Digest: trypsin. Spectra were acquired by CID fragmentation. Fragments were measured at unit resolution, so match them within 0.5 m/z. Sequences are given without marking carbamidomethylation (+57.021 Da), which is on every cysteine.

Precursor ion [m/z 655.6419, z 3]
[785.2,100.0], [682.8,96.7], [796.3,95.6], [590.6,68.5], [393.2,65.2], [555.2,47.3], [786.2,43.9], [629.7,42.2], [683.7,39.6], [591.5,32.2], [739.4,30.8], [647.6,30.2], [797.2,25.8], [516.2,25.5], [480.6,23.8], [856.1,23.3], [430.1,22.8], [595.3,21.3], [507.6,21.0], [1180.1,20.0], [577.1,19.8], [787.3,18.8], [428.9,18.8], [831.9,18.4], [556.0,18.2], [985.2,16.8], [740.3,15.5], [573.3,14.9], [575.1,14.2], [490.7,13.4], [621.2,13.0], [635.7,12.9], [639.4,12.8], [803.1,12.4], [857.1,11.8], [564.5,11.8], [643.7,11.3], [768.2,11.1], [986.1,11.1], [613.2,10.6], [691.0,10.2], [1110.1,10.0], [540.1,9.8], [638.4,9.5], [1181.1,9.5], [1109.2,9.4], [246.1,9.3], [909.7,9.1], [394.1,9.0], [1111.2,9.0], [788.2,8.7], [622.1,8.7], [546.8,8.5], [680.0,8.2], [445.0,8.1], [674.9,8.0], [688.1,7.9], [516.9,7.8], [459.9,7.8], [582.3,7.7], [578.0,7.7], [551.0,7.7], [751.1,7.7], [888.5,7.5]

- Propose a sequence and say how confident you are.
    CGLVFNCEEAPLDVDVK	99%

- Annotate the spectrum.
  y2 at 246.1, y7²⁺ at 393.2, y8²⁺ at 428.9, b4 at 430.1, y4 at 459.9, b8²⁺ at 490.7, b9²⁺ at 555.2, y5 at 575.1, b5 at 577.1, b5 isotope at 578.0, b10²⁺ at 590.6, b11²⁺ at 639.4, y6 at 688.1, b6 at 691.0, y13²⁺ or y7-NH3 at 768.2, y7 at 785.2, y7 isotope at 786.2, b16²⁺ at 909.7, y9 at 985.2, y9 isotope at 986.1, b9 at 1109.2

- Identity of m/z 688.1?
  That's y6 at m/z 688.1, in other words the last 6 residues (LDVDVK), charge 1+.